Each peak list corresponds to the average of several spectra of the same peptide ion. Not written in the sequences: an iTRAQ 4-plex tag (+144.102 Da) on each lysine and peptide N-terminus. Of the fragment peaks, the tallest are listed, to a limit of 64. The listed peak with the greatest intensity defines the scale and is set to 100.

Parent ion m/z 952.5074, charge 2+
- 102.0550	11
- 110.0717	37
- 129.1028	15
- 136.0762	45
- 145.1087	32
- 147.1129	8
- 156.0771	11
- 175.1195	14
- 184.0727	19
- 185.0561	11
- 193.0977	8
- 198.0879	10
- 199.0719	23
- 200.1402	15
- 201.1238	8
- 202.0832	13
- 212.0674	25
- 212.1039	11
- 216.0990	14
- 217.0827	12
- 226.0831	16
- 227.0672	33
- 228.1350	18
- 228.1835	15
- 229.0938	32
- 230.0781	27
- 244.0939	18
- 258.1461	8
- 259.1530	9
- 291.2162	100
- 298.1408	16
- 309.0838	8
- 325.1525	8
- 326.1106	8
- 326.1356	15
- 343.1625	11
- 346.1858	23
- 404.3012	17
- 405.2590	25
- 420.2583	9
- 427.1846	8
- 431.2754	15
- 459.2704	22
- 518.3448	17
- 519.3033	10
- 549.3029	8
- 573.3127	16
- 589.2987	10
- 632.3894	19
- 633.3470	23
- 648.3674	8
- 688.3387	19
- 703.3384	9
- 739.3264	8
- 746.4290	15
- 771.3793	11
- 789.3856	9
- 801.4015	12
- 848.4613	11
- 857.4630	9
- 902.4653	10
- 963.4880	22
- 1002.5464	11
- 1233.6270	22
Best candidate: SNINDTLQQINNNK (0.99)
Modifications: only the fixed ones
Molecular formula: C73[13C]6H134N24[15N]2O28
Bonds covered: 11 of 13
Stretches of unproven order: S1-N2
Matched peaks:
145.1087  tag ion
291.2162  y1
343.1625  internal IND
346.1858  b2
405.2590  y2
431.2754  a3
459.2704  b3
519.3033  y3
573.3127  b4
633.3470  y4
688.3387  b5
746.4290  y5
771.3793  b6-H2O
789.3856  b6
857.4630  y6-NH3
902.4653  b7
1002.5464  y7

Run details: In terms of species, the sample is from Plasmodium falciparum. Fragmentation technique: HCD.